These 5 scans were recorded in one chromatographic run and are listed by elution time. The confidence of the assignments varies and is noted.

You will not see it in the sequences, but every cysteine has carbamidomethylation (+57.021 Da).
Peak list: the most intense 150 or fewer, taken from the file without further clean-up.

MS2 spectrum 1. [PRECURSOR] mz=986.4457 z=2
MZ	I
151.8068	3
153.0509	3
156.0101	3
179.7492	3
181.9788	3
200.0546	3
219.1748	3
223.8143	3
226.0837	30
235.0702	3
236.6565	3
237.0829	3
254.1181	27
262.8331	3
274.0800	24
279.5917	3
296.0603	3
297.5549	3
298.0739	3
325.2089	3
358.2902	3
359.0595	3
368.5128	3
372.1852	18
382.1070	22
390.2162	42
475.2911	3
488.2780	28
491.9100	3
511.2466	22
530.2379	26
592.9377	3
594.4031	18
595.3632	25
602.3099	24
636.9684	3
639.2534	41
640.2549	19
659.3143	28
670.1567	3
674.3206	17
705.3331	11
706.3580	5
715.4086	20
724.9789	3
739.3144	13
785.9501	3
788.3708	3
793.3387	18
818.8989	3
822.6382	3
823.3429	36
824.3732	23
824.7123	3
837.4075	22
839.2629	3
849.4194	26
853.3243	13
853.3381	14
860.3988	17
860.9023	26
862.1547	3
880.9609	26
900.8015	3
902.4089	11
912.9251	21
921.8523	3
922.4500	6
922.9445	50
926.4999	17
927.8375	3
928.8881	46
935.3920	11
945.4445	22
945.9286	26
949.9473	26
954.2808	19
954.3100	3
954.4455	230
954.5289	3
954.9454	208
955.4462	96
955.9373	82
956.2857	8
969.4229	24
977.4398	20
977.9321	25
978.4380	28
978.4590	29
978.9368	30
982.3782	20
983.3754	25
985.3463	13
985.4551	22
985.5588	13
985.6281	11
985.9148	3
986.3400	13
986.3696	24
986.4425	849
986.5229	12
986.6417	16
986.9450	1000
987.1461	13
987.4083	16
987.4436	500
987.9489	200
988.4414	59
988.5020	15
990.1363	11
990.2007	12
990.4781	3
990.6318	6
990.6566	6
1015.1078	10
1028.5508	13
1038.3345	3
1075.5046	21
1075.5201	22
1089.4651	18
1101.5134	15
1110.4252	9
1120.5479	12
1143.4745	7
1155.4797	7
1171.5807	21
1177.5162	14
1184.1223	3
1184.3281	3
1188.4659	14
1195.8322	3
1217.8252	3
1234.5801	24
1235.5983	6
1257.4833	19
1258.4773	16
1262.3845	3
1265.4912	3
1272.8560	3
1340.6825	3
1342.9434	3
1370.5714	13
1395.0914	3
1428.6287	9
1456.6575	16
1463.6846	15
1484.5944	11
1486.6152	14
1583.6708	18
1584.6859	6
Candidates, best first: unknown

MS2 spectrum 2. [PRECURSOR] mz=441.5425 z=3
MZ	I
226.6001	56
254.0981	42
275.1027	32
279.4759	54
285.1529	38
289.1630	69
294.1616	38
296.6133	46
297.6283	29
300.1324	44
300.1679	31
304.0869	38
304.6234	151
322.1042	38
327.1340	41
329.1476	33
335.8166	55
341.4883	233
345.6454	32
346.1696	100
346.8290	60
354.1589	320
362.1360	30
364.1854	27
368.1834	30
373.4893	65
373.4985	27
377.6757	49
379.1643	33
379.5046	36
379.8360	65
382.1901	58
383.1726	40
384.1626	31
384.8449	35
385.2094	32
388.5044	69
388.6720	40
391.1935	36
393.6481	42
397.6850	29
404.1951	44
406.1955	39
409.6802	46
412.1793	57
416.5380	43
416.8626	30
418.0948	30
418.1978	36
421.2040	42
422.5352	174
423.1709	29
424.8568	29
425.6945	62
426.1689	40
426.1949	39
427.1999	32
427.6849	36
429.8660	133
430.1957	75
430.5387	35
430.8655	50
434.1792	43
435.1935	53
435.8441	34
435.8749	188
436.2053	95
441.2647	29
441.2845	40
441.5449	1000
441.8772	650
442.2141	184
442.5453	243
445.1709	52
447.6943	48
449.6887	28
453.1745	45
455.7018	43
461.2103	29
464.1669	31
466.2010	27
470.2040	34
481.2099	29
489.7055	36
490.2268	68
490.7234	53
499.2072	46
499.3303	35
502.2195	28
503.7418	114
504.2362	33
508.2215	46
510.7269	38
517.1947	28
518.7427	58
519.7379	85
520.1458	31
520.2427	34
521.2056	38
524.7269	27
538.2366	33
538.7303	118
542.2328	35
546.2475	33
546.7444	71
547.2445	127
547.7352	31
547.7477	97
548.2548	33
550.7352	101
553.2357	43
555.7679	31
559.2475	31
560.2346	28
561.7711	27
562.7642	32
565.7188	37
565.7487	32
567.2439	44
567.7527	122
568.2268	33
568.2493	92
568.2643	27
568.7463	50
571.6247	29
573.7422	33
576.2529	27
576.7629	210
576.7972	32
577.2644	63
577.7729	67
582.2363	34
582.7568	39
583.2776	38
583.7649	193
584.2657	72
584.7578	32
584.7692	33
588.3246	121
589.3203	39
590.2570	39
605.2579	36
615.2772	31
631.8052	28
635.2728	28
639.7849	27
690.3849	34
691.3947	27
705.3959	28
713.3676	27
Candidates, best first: unidentified

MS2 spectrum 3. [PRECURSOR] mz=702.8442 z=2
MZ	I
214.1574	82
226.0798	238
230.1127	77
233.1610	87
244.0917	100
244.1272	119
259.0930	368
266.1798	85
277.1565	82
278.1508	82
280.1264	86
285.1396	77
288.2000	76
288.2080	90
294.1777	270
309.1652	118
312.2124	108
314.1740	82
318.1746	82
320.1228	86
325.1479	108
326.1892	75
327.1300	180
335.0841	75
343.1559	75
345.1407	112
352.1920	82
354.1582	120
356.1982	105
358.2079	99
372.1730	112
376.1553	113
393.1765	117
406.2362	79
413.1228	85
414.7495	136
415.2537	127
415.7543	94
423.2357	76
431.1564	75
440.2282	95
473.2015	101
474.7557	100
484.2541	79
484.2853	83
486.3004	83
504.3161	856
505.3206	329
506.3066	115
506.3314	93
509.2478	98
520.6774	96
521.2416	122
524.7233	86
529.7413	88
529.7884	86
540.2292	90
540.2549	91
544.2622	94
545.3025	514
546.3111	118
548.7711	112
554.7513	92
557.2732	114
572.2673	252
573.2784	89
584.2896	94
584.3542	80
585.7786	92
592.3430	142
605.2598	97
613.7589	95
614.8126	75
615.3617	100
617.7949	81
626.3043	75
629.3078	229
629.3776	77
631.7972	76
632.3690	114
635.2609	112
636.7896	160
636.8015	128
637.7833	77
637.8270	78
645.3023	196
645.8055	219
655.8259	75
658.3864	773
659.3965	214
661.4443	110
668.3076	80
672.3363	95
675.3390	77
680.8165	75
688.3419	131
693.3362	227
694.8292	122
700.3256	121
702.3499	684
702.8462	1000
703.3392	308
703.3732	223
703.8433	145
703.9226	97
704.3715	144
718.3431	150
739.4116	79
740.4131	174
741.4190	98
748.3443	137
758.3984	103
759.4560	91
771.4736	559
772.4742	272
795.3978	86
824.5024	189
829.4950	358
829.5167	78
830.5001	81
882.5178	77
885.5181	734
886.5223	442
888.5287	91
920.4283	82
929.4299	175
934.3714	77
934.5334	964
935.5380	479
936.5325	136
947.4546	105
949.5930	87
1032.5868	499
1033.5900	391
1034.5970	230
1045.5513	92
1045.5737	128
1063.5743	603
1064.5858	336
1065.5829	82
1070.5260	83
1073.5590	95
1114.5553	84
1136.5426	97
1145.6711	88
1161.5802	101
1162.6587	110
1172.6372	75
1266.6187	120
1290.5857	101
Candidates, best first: no peptide assigned

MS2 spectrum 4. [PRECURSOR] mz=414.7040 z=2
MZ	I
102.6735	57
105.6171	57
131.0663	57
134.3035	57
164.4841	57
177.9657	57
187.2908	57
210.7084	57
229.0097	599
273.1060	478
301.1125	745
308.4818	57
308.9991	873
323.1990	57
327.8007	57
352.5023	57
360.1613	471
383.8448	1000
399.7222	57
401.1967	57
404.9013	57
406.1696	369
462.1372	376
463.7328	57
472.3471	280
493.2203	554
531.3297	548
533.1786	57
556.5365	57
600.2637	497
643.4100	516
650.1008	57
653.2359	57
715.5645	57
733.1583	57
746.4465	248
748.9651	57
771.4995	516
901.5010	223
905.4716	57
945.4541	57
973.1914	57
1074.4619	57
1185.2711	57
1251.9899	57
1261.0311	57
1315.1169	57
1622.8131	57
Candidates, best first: none found

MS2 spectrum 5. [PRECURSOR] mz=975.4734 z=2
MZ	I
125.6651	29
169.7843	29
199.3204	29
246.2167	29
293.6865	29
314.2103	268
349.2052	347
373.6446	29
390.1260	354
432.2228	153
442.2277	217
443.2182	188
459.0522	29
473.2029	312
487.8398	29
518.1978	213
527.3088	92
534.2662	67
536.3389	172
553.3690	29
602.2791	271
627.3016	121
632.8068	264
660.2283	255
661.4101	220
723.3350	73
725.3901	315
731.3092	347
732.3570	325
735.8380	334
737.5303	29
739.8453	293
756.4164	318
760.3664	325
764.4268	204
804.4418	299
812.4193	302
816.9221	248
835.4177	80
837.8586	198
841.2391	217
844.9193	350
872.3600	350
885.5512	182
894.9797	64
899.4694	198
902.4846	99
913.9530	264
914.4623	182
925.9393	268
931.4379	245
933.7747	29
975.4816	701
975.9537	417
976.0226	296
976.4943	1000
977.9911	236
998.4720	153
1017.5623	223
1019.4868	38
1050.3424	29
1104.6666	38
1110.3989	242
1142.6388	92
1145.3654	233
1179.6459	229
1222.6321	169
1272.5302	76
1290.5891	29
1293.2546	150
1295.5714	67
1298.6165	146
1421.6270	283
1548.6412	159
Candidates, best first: unknown

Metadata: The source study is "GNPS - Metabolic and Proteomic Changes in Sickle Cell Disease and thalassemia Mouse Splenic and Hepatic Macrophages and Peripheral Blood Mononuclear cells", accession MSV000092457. Derived from Mus musculus. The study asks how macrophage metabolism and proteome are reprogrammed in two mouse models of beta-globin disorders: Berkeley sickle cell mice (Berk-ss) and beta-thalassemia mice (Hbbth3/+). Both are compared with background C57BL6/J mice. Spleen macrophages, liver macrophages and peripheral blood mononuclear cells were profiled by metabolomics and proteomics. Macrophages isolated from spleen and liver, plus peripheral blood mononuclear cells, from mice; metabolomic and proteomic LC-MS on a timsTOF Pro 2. Experimental condition: material: spleen macrophages; health: beta-thalassemia; genotype: Hbbth3/+ (heterozygous beta1/beta2 globin deletion). Digestion: trypsin. Spectrometer: timsTOF Pro 2.